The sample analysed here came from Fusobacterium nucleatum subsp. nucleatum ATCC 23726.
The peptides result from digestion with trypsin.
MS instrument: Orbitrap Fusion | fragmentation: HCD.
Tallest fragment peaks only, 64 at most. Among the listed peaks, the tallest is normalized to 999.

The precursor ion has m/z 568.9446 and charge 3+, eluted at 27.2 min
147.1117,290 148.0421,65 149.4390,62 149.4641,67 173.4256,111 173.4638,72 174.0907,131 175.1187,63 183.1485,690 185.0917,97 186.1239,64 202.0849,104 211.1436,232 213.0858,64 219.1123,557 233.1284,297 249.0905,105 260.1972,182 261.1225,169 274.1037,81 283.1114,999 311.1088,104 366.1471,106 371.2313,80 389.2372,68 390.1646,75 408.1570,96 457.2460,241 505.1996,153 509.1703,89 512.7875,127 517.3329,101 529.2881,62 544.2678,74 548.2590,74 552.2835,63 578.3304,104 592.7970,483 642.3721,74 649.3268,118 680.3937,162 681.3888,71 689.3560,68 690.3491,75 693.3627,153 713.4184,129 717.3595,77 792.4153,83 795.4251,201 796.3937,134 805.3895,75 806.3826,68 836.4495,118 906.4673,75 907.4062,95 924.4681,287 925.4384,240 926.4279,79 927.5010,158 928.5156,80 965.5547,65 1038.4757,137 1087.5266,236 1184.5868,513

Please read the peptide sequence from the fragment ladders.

Given a precursor m/z of 568.9446 and a charge of 3+, the neutral mass equals 1703.812 Da.

The y-ion series, read from the C-terminus, with a start of 19.018 (water plus a proton):
y1 147.1117: +128.0939 = K
y2 260.1972: +113.0855 = L/I
y3 389.2372: +129.0400 = E
y4 517.3329: +128.0957 = K
y5 680.3937: +163.0608 = Y
y6 795.4251: +115.0314 = D
y7 924.4681: +129.0430 = E
y8 1087.5266: +163.0585 = Y
y9 1184.5868: +97.0602 = P
The last y ion falls 520.23 short of MH+, which corresponds to a gap (residues unknown)

We read the b series from the N-terminus, starting from a proton (1.007):
b2 311.1088: +310.1015 = a mass that would fit M(+15.99) + Y
b3 408.1570: +97.0482 = P

Joining the ladders at b 408.1570 and y 1184.5868: 113.08 = L/I

Sequence with mass gaps: {310.1015}PLPYEDYKELK. Read L as L or I.

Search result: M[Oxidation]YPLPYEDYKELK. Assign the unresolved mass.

310.1015 Da is M[Oxidation]Y, whose residues add up to 310.099.
The whole peptide comes to 1703.812 Da, against 1703.812 measured.

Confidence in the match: 0.98
Matched peaks: 147.1117 y1; 183.1485 int(PL-CO); 211.1436 int(PL); 233.1284 int(YP-CO); 260.1972 y2; 261.1225 int(YP); 283.1114 a2; 311.1088 b2; 371.2313 y3-H2O; 389.2372 y3; 390.1646 int(PYE); 408.1570 b3; 457.2460 b4-CH4SO; 517.3329 y4; 544.2678 y8++; 592.7970 y9++; 649.3268 y10++; 680.3937 y5; 689.3560 y11-NH3++; 717.3595 b6-CH4SO; 795.4251 y6; 906.4673 y7-H2O; 924.4681 y7; 1087.5266 y8; 1184.5868 y9